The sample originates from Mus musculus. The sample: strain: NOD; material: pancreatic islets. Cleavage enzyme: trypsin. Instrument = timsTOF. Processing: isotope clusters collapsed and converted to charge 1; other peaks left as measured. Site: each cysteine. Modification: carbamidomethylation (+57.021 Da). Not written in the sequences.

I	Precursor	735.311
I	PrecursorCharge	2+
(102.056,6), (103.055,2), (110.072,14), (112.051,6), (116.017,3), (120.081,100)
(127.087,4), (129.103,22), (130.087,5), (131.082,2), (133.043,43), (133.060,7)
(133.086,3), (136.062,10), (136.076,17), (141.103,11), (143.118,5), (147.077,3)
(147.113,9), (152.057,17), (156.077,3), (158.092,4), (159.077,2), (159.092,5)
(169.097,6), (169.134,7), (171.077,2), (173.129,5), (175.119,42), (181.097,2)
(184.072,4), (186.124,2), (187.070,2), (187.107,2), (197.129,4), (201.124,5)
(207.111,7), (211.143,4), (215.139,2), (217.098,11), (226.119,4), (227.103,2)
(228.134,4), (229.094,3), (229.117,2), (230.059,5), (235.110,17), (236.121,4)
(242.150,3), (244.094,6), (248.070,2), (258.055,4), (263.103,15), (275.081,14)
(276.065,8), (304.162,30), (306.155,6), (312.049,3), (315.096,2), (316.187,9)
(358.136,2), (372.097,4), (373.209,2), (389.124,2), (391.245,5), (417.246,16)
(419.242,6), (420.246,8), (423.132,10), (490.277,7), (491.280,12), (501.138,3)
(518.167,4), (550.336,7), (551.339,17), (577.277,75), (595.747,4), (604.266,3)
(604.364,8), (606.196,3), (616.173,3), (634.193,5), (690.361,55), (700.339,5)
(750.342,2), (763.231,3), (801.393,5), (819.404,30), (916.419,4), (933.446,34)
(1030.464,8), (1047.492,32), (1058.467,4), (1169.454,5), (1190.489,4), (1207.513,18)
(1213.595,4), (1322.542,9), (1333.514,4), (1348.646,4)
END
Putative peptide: FDCNNEICIER
Assignment confidence: 0.99
Modifications: only the fixed ones; Calculated monoisotopic mass: 1468.6075 Da; Share of listed intensity explained: 62%; Bonds covered: 10 of 10; Protein match: UMP-CMP kinase (Cmpk1, Q9DBP5); Position in protein: 120-130; Taxon: Mus musculus; Precursor neutral mass: 1468.607 Da; Peptide ends: one end was not made by the enzyme; Order not fixed by the main ion series: none
Peak annotations: 120.081 [imm. F], 577.277 [y4], 690.361 [y5], 133.043 [imm. C(cam)], 175.119 [y1], 933.446 [y7], 1047.492 [y8], 304.162 [y2], 819.404 [y6], 1207.513 [y9], 235.110 [a2], 417.246 [y3], 263.103 [b2], 275.081 [CN internal], 423.132 [b3], 1322.542 [y10], 1030.464 [y8-NH3], 276.065 [DC internal], 244.094 [NE internal], 102.056 [imm. E], 801.393 [y6-H2O], 634.193 [b5-NH3], 1190.489 [y9-NH3], 916.419 [y7-NH3], 595.747 [y9-NH3 2+], 518.167 [CNNE internal], 158.092 [y1-NH3], 604.266 [y9 2+], 229.094 [NN internal], 763.231 [b6-NH3], 248.070 [DC-CO internal], 389.124 [CNN internal], 358.136 [NNE internal]